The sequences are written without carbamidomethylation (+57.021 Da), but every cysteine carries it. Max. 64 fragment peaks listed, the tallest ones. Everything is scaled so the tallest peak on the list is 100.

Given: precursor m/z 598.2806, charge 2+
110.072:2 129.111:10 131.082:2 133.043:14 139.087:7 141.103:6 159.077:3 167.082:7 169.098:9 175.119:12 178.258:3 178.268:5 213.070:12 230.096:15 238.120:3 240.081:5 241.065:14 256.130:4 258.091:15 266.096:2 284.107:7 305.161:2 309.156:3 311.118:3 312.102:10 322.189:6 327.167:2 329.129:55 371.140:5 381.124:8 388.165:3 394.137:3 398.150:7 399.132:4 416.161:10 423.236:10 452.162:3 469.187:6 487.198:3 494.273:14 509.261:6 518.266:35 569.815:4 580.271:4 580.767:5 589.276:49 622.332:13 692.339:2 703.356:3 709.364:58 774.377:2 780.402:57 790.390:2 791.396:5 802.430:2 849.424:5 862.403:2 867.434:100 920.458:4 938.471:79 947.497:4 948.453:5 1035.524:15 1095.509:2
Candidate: CPASASQATFR
Confidence: 99%
Other possibilities: none found
Modifications: only the fixed ones
Calculated mass: 1194.5452 Da
Share of listed intensity explained: 81%
Cleavages seen: 10 of 10
Source protein: Probable transcriptional regulator protein, Fnr/CRP family (RHE_PD00288, Q8KLH0)
Location: 161-171
Residues whose order the peaks leave open: none
Peaks accounted for:
867.434	y8
938.471	y9
709.364	y6
780.402	y7
329.129	b3
589.276	prec-H2O(2+)
518.266	y10(2+)
230.096	a2
258.091	b2
1035.524	y10
133.043	a1
494.273	y4
622.332	y5
175.119	y1
416.161	b4
423.236	y3
169.098	internal PA
398.150	b4-H2O
509.261	y10-H2O(2+)
469.187	b5-H2O
141.103	internal PA-CO
322.189	y2
240.081	b2-H2O
849.424	y8-H2O
920.458	y9-H2O
256.130	internal PAS
159.077	internal AS
487.198	b5
311.118	b3-H2O
238.120	internal PAS-H2O
388.165	a4
131.082	internal AS-CO
692.339	y6-NH3
327.167	internal PASA
305.161	y2-NH3

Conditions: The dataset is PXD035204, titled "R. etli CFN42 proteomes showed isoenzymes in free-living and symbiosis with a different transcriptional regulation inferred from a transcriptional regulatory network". The sample was sourced from Rhizobium etli CFN 42. Conditions of this sample: strain: CFN42; material: free-living cells; setting: free-living culture; time: 6 h growth; medium: minimal medium with ammonium chloride and succinate. Cleaved with trypsin. Fragmentation was carried out by HCD, with LTQ as the instrument.